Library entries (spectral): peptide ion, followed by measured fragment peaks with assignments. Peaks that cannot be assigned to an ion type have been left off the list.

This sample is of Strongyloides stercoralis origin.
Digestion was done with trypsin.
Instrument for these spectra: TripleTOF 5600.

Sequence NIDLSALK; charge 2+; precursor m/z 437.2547
129.103 23 y1-18
130.087 25 y1-17
147.113 31 y1
200.142 315 a2
201.124 46 y4-17(2+)
211.108 12 b2-17
228.135 88 b2
229.120 32 int(ID)
260.198 54 y2
298.143 48 int(DLS-18)
316.152 31 int(DLS)
343.163 19 b3
387.190 42 int(DLSA)
418.268 88 y4
439.217 13 b4-17
531.351 134 y5
629.354 17 y6-17
646.382 999 y6
759.462 59 y7
Confidence in the match: near certain

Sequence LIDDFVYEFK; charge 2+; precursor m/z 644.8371
120.080 147 imm. F
129.102 133 y1-18
136.075 157 imm. Y
147.115 86 y1
199.178 244 a2
227.175 145 b2
294.182 117 y2
405.213 128 y3-18
423.222 101 y3
477.201 129 int(DDFV)
586.278 272 y4
685.367 156 y5
703.365 118 b6
832.421 227 y6
947.448 157 y7
1044.466 89 y8-18
1062.484 999 y8
1175.565 143 y9
Confidence in the match: near certain

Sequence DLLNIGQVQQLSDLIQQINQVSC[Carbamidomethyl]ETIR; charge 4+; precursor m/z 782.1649
201.123 324 a2
229.120 225 b2
257.123 287 int(QQ)
316.152 223 int(LSD)
342.200 147 b3
456.244 412 b4
518.299 123 y4
552.312 128 b5-17
569.329 412 b5
738.377 115 y12(2+)
754.410 171 b7
765.359 999 y6
836.451 158 b8-17
853.473 177 b8
864.424 412 y7
952.487 142 y16(2+)
975.471 117 y8-17
981.548 152 b9
1089.493 132 y9-17
1106.535 724 y9
1219.623 144 y10
1347.661 141 y11
1457.738 133 y12-18
1458.703 158 y12-17
1475.706 241 y12
Confidence in the match: near certain

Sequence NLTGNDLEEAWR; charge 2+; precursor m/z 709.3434
175.118 57 y1
200.140 315 a2
211.106 54 b2-17
228.133 202 b2
301.188 63 a3
329.188 64 b3
432.233 141 y3
561.277 148 y4
652.315 52 y11(2+)
690.326 223 y5
786.379 145 y6-17
803.407 184 y6
918.437 135 y7
986.461 162 b9
1015.440 67 y8-17
1032.459 99 y8
1089.491 516 y9
1173.511 50 y10-17
1190.548 999 y10
Confidence in the match: near certain